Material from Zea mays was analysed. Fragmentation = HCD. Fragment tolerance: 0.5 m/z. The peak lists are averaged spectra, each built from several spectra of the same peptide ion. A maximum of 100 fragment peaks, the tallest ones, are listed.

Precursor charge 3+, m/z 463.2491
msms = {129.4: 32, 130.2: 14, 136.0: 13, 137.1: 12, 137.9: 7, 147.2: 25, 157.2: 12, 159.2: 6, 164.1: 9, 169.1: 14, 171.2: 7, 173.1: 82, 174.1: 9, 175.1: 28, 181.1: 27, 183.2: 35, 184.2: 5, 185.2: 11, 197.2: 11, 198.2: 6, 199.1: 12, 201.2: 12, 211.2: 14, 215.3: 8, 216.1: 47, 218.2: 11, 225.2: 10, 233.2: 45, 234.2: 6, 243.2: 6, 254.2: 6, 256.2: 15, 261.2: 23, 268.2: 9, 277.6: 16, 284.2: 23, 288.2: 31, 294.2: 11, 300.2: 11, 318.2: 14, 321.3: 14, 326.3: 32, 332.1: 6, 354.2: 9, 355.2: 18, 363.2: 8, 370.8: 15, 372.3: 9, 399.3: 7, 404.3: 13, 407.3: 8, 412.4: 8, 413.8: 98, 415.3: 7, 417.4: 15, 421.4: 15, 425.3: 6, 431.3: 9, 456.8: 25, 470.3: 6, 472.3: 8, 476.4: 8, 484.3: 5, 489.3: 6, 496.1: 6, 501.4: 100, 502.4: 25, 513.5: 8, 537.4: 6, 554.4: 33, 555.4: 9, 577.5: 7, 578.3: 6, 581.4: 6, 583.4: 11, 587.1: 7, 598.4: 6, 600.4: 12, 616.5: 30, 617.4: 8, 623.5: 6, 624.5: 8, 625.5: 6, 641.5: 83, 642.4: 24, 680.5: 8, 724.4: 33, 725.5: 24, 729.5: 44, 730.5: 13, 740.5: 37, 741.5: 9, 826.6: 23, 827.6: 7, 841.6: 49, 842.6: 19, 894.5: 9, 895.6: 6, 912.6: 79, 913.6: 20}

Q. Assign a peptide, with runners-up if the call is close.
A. SQFLATVSHEIR
Probability: 0.99

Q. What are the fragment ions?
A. y5 (641.5); y8 (912.6); y7 (841.6); b2 (216.1); y6 (740.5); y4 (554.4); y2 (288.2); y1 (175.1); y8²⁺ (456.8); y5+i (642.4); y8+i (913.6); y7+i (842.6); y7²⁺ (421.4); y3 (417.4); y6²⁺ (370.8); y5²⁺ (321.3); y1-H2O (157.2); y4+i (555.4); y6+i (741.5); b3 (363.2); y9²⁺ (513.5); b4 (476.4); y10²⁺ (587.1); y3-H2O (399.3); y4-NH3 (537.4); y5-H2O (623.5)

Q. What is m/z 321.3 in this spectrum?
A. The signal at m/z 321.3 corresponds to y5²⁺, namely the last 5 residues (SHEIR), charge 2+.